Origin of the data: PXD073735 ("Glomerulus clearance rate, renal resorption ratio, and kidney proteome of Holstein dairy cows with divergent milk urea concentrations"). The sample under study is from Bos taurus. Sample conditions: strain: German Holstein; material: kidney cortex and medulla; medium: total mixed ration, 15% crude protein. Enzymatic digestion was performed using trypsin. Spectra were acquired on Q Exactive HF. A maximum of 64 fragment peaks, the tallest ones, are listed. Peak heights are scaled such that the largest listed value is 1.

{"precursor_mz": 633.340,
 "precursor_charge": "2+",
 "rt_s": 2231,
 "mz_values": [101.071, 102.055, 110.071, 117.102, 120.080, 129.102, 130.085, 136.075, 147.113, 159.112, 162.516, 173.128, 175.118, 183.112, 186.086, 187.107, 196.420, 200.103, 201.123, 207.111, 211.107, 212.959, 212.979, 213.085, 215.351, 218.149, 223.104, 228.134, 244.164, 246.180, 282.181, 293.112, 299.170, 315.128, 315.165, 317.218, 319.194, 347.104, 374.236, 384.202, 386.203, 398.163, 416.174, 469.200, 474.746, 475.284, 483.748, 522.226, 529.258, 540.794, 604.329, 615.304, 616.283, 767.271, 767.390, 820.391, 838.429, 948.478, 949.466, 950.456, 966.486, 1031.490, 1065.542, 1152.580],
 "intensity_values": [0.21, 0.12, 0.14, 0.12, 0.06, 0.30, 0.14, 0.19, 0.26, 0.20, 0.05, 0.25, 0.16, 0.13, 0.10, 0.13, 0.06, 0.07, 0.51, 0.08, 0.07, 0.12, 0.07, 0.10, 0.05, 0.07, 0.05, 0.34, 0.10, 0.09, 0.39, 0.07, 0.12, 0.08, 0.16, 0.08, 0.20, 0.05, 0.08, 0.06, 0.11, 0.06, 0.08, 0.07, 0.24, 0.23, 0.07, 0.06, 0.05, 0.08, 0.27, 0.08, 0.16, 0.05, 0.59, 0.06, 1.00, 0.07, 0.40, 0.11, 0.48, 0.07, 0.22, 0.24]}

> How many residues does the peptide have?
11 residues.

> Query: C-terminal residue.
Lysine, i.e. K.

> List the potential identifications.
ISVQAYETQVK, probability 99%

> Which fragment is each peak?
{"101.071": "imm. Q", "102.055": "imm. E", "129.102": "y1-18", "130.085": "y1-17", "136.075": "imm. Y", "147.113": "y1", "159.112": "internal SV-28", "173.128": "a2", "183.112": "b2-18", "187.107": "internal SV", "200.103": "internal QA", "201.123": "b2", "228.134": "internal VQ", "246.180": "y2", "282.181": "b3-18", "293.112": "internal YE", "299.170": "internal VQA", "315.165": "internal SVQ", "374.236": "y3", "384.202": "y6^2", "386.203": "internal SVQA", "474.746": "y8-18^2", "475.284": "y4", "483.748": "y8^2", "604.329": "y5", "767.390": "y6", "838.429": "y7", "948.478": "y8-18", "949.466": "y8-17", "966.486": "y8", "1065.542": "y9", "1152.580": "y10"}